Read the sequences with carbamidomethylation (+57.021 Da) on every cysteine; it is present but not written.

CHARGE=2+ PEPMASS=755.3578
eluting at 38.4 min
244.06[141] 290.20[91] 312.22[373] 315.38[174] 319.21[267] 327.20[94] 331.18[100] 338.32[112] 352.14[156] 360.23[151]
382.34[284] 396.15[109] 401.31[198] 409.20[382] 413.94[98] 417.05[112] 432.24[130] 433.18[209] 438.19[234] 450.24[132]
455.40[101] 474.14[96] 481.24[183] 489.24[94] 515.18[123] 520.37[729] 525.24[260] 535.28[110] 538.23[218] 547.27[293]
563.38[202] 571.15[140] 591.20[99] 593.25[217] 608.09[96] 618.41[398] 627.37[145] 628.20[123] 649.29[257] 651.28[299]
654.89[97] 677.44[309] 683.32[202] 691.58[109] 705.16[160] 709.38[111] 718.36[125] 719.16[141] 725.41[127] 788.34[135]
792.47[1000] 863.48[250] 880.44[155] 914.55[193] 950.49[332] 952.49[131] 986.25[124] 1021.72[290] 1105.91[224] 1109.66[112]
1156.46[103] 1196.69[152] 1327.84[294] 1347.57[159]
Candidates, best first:
1) ANESSASASSATEAVK, 99%
Modified residues: none; Share of listed intensity explained: 22%; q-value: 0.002; Observed mass: 1508.701 Da; Order not shown by the fragments: A1-S5, T12-K16
Fragment assignments: y9++ 432.24; b5 489.24; y5 547.27; y6 618.41; b8 718.36; b9-NH3 788.34; y8 792.47; y9 863.48; y10 950.49

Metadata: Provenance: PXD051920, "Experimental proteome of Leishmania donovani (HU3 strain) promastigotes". Sample: Leishmania donovani. The sample: strain: HU3; material: promastigote cells; time: mid-logarithmic growth phase; medium: RPMI with 10% fetal bovine serum and hemin. The proteins had been digested by trypsin. Spectra from LTQ Orbitrap Velos. Fragments were measured at unit resolution, so match them within 0.5 m/z.